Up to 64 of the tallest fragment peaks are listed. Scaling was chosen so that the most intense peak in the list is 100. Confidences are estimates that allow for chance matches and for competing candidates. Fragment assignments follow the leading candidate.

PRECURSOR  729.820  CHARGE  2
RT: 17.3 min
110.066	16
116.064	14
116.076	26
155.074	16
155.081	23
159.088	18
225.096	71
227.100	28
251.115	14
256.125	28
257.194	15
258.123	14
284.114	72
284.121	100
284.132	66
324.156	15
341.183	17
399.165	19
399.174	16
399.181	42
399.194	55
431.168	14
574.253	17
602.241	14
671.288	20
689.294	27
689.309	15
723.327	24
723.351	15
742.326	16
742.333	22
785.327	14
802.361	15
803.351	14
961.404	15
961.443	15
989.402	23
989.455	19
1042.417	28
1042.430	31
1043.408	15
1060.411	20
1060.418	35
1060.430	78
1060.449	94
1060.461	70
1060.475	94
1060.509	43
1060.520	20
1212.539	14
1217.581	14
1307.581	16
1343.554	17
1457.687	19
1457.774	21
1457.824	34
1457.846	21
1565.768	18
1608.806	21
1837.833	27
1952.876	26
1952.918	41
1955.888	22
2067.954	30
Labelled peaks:
* 159.088 = imm. W
* 225.096 = b2
* 227.100 = y2-H2O
* 284.121 = y3-H2O
* 324.156 = b3
* 399.181 = y4
* 574.253 = a5
* 602.241 = b5
* 671.288 = b6-H2O
* 689.294 = b6
* 785.327 = b7-H2O
* 803.351 = b7
* 961.404 = a8
* 989.402 = b8
* 1042.430 = b9-H2O
* 1043.408 = b9-NH3
* 1060.449 = b9
* 1343.554 = b12
Call: SHVDYSNWAPGEP, almost certain
PTMs: none; Calculated mass: 1457.6212 Da; Cleavages seen: 8 of 12; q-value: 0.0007; Protein: Low affinity immunoglobulin epsilon Fc receptor (FCER2, P06734); Residues: 238-250; Residues whose order the peaks leave open: S1-H2, D4-Y5, P10-E12

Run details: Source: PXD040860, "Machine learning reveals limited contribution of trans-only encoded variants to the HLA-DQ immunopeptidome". Species sampled: Homo sapiens. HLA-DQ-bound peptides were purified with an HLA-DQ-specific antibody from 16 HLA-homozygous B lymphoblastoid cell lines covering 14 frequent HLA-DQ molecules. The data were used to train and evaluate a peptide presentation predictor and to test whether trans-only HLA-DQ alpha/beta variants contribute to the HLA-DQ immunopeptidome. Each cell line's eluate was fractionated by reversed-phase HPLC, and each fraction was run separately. Conditions of this sample: run type: fraction series; strain: IHW09031; material: HLA-homozygous B lymphoblastoid cells; medium: RPMI with 15% fetal bovine serum and sodium pyruvate; extract: HLA-DQ-bound peptides (SPVL3 antibody affinity eluate); fraction: RP-HPLC fraction 20. No protease step here; the peptides were measured undigested. Spectra were acquired on TripleTOF 5600.